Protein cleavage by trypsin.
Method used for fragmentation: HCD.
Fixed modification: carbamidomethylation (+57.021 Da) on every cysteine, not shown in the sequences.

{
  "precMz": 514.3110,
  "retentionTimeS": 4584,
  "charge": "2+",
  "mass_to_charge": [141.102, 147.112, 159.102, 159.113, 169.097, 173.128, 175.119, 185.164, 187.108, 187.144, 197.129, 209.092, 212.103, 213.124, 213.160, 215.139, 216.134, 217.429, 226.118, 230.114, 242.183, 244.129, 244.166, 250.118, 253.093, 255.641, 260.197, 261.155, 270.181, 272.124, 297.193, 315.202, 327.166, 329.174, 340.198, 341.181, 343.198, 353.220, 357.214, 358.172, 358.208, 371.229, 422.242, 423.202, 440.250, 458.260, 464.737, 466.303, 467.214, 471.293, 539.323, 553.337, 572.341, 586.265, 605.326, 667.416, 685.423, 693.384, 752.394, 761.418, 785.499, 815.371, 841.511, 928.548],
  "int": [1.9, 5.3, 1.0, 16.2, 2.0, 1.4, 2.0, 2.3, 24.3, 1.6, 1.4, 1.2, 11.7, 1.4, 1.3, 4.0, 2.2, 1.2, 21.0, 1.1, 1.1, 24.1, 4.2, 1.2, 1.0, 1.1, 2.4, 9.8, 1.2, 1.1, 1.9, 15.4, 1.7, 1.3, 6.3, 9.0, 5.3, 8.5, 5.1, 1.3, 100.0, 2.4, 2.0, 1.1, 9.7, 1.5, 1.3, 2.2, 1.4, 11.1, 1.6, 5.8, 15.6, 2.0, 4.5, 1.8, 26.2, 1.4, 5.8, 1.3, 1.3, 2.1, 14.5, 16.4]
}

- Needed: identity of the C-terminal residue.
  Lysine (K).

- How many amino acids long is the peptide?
  Length: 10 residues.

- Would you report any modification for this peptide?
  No modifications to list.

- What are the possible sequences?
  VSGVLTIPNK (high)

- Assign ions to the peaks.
  147.112 = y1+, 159.113 = a2+, 169.097 = b2-H2O+, 185.164 = int(VL-CO), 187.108 = b2+, 187.144 = int(LT-CO), 197.129 = int(LT-H2O), 212.103 = int(PN), 213.160 = int(VL), 215.139 = int(LT), 216.134 = a3+, 226.118 = b3-H2O+, 244.129 = b3+, 261.155 = y2+, 270.181 = int(GVL), 315.202 = a4+, 340.198 = y3-H2O+, 341.181 = y3-NH3+, 343.198 = b4+, 357.214 = int(SGVL), 358.208 = y3+, 371.229 = int(GVLT), 471.293 = y4+, 539.323 = b6-H2O+, 572.341 = y5+, 667.416 = y6-H2O+, 685.423 = y6+, 841.511 = y8+, 928.548 = y9+

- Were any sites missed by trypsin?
  Missed cleavages: none.